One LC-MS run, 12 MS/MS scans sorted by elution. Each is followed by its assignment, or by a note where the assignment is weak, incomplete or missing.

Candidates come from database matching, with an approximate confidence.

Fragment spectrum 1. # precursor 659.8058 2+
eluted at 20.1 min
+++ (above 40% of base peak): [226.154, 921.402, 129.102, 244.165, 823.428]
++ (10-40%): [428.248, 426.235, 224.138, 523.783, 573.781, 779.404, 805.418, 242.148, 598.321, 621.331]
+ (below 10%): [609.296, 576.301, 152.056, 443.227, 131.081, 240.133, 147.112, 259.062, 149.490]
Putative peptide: KPDGTVLLS[Phospho]T[Phospho]K
Confidence in the match: 80%
Alternative assignments: KPDGT[Phospho]VLLST[Phospho]K (5%)
Observed mass: 1317.597 Da
Marked peaks, assuming the first: 129.102 y1-H2O, 147.112 y1, 226.154 b2, 598.321 b6, 823.428 y7-H3PO4, 921.402 y7

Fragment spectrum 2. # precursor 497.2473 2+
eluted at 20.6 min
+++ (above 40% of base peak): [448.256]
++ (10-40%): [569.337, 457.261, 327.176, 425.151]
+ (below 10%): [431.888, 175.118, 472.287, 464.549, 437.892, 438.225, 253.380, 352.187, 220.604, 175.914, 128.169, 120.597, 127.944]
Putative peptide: SRT[Phospho]PPVTR
Confidence in the match: 60%
Alternative assignments: S[Phospho]RTPPVTR (30%)
Observed mass: 992.480 Da
Marked peaks, assuming the first: 175.118 y1, 327.176 b3-H3PO4, 425.151 b3, 448.256 precursor-H3PO4++, 472.287 y4, 569.337 y5

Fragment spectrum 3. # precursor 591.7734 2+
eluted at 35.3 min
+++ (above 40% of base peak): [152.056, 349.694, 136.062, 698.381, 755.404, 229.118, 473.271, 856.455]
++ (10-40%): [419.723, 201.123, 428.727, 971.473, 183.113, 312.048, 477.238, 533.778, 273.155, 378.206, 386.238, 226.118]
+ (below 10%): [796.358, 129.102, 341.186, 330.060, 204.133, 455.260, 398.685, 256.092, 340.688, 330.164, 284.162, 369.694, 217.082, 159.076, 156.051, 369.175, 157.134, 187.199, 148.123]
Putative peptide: LDTGPQSLS[Phospho]GK
Confidence in the match: 95%
Precursor error: -0.6 ppm
Intensity explained: 63%
Observed mass: 1181.532 Da
Marked peaks: 129.102 y1-H2O, 159.076 int TG, 201.123 a2, 204.133 y2, 217.082 int DT, 226.118 int PQ, 229.118 b2, 273.155 y3-H3PO4, 330.164 b3, 349.694 y7-H3PO4++, 369.175 b4-H2O, 378.206 y8-H3PO4++, 386.238 y4-H3PO4, 398.685 y7++, 428.727 y9-H3PO4++, 473.271 y5-H3PO4, 698.381 y7-H3PO4, 755.404 y8-H3PO4, 796.358 y7, 856.455 y9-H3PO4, 971.473 y10-H3PO4

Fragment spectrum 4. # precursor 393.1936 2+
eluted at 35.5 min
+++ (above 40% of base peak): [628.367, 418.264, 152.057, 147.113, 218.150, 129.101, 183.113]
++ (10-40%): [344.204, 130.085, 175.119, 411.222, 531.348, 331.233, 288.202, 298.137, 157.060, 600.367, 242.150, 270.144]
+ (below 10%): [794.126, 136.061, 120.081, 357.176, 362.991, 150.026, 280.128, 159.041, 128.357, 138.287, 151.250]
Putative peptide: SS[Phospho]LSLAK
Confidence in the match: 75%
Alternative assignments: S[Phospho]SLSLAK (25%)
Observed mass: 784.373 Da
Marked peaks, assuming the first: 129.101 y1-H2O, 130.085 y1-NH3, 147.113 y1, 157.060 b2-H3PO4, 218.150 y2, 270.144 b3-H3PO4, 331.233 y3, 344.204 precursor-H3PO4++, 357.176 b4-H3PO4, 418.264 y4, 531.348 y5, 600.367 y6-H3PO4

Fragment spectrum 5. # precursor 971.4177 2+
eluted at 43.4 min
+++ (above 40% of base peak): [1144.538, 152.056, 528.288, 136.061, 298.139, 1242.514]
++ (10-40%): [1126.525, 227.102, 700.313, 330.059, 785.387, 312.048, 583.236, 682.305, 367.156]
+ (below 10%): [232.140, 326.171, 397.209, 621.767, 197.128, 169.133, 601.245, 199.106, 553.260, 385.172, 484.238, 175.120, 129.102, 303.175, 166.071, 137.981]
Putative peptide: VPEASSEPFDTSS[Phospho]PQAGR
Confidence in the match: 70%
Alternative assignments: VPEASSEPFDTS[Phospho]SPQAGR (15%); VPEASSEPFDT[Phospho]SSPQAGR (15%)
Observed mass: 1940.821 Da
Marked peaks, assuming the first: 169.133 a2, 175.120 y1, 197.128 b2, 199.106 int PE-CO, 227.102 int PE, 232.140 y2, 298.139 int PEA, 303.175 y3, 326.171 b3, 385.172 int PEAS, 397.209 b4, 484.238 b5, 528.288 y5, 553.260 b6-H2O, 601.245 int PEASSE, 621.767 y11++, 682.305 b7-H2O, 700.313 b7, 785.387 y8-H3PO4, 1144.538 y11-H3PO4, 1242.514 y11

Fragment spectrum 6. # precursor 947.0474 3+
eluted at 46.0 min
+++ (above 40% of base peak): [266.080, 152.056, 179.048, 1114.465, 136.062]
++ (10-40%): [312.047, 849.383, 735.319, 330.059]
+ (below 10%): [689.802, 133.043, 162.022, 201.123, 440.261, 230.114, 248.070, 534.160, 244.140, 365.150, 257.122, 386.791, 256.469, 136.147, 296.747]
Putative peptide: SRT[Phospho]LS[Phospho]QSSESGTLSSGPPGHTMEVSC[Carbamidomethyl]
Confidence in the match: 30%
Alternative assignments: S[Phospho]RTLS[Phospho]QSSESGTLSSGPPGHTMEVSC[Carbamidomethyl] (20%)
Observed mass: 2838.120 Da
Marked peaks, assuming the first: 133.043 immonium C(cam), 179.048 y1, 201.123 int LS, 244.140 b2, 248.070 y2-H2O, 266.080 y2, 365.150 y3, 440.261 b4-H3PO4, 735.319 b6-H3PO4, 1114.465 y10

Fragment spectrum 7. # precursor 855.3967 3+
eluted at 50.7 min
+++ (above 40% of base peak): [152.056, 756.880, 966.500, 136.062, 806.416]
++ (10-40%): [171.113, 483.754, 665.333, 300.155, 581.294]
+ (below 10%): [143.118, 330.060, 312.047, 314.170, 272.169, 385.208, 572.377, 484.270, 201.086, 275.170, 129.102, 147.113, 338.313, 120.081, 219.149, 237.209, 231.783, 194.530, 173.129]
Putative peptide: VAELALSLSSTS[Phospho]DDEPPSSVSHGAK
Confidence in the match: 20%
Alternative assignments: VAELALS[Phospho]LSSTSDDEPPSSVSHGAK (20%); VAELALSLSS[Phospho]TSDDEPPSSVSHGAK (20%); VAELALSLS[Phospho]STSDDEPPSSVSHGAK (20%)
Observed mass: 2563.168 Da
Marked peaks, assuming the first: 129.102 y1-H2O, 143.118 a2, 147.113 y1, 171.113 b2, 275.170 y3, 300.155 b3, 314.170 int AEL, 385.208 int AELA, 483.754 y10++, 966.500 y10

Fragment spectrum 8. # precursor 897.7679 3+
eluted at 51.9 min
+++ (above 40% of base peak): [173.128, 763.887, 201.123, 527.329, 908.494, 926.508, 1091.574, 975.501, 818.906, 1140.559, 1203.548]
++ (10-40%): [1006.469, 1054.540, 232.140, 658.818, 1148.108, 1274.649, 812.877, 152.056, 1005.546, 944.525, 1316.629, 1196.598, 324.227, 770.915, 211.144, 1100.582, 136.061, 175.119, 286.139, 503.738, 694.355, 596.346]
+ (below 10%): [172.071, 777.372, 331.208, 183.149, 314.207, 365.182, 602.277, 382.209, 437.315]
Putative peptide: SLLGDSAPTLHLNKGT[Phospho]PSQS[Phospho]PVVGR
Confidence in the match: 80%
Alternative assignments: SLLGDSAPT[Phospho]LHLNKGTPSQS[Phospho]PVVGR (5%)
Observed mass: 2690.282 Da
Marked peaks, assuming the first: 173.128 a2, 175.119 y1, 201.123 b2, 232.140 y2, 286.139 int LGD, 314.207 b3, 331.208 y3, 503.738 y9++, 527.329 y5, 596.346 y6-H3PO4, 908.494 y9-H3PO4, 975.501 y18-H3PO4++, 1006.469 y9, 1054.540 y20-H3PO4++, 1140.559 y22-H3PO4++

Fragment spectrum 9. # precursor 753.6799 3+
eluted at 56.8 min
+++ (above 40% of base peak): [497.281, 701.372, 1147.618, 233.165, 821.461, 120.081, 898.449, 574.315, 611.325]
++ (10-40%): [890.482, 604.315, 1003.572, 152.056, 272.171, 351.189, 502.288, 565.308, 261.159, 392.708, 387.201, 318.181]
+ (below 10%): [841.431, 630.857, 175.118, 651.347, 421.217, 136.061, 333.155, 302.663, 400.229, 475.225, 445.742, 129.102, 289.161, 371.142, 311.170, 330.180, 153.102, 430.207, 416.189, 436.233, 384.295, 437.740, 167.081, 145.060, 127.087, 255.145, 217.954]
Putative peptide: FGQAATM[Oxidation]EGIGAIGGT[Phospho]PPAFNR
Confidence in the match: 90%
Precursor error: -0.6 ppm
Intensity explained: 31%
Observed mass: 2258.018 Da
Marked peaks: 120.081 immonium F, 175.118 y1, 289.161 y2, 302.663 y5++, 333.155 b3, 351.189 y6++, 392.708 y7-H3PO4++, 421.217 y8-H3PO4++, 430.207 int PAFN, 436.233 y3, 475.225 b5, 604.315 y5, 701.372 y6, 841.431 y8-H3PO4, 898.449 y9-H3PO4

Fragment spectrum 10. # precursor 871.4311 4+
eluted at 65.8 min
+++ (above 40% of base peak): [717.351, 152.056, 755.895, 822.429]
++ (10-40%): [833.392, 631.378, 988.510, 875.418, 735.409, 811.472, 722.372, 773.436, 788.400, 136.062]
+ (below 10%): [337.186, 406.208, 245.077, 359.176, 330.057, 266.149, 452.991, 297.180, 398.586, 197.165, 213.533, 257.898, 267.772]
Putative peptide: DEVVS[Phospho]PLPSALQGPSGSLSAPPAASVISAPPSSSSR
Confidence in the match: 55%
Observed mass: 3481.695 Da
Marked peaks: 245.077 b2, 266.149 int APP, 337.186 int APPA, 359.176 y7++, 717.351 y7, 722.372 b7-H3PO4, 755.895 y16++, 788.400 y8, 875.418 y9, 988.510 y10

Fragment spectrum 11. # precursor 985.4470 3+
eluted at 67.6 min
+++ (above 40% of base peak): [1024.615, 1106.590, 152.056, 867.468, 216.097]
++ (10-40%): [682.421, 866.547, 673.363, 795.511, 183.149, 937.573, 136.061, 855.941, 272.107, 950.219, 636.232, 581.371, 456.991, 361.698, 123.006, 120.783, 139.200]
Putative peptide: SQAS[Phospho]MVINSDTDDEEEVSAALTLAHLK
Confidence in the match: 40%
Alternative assignments: SQASMVINS[Phospho]DTDDEEEVSAALTLAHLK (30%); SQASMVINSDT[Phospho]DDEEEVSAALTLAHLK (15%)
Observed mass: 2953.319 Da
Marked peaks, assuming the first: 216.097 b2, 581.371 y5, 682.421 y6, 795.511 y7, 866.547 y8, 937.573 y9, 1024.615 y10

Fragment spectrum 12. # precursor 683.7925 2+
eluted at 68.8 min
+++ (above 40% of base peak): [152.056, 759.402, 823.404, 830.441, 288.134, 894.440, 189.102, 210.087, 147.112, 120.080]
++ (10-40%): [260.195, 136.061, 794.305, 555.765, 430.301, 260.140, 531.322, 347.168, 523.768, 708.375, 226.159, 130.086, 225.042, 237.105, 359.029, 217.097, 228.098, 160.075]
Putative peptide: ASS[Phospho]FADM[Oxidation]MGILK
Confidence in the match: 40%
Alternative assignments: AS[Phospho]SFADMM[Oxidation]GILK (30%); AS[Phospho]SFADM[Oxidation]MGILK (25%)
Observed mass: 1365.570 Da
Marked peaks, assuming the first: 120.080 immonium F, 130.086 y1-NH3, 147.112 y1, 228.098 b3-H3PO4, 260.195 y2, 430.301 y4, 555.765 y10-H3PO4++, 708.375 y6, 759.402 y7-CH4SO, 823.404 y7, 830.441 y8-CH4SO, 894.440 y8

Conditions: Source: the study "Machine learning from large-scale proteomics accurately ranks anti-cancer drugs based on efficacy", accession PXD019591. Biological source: Homo sapiens. Conditions of this sample: material: cancer cell line. Proteins were proteolysed with trypsin. The peptides were measured on Q Exactive Plus.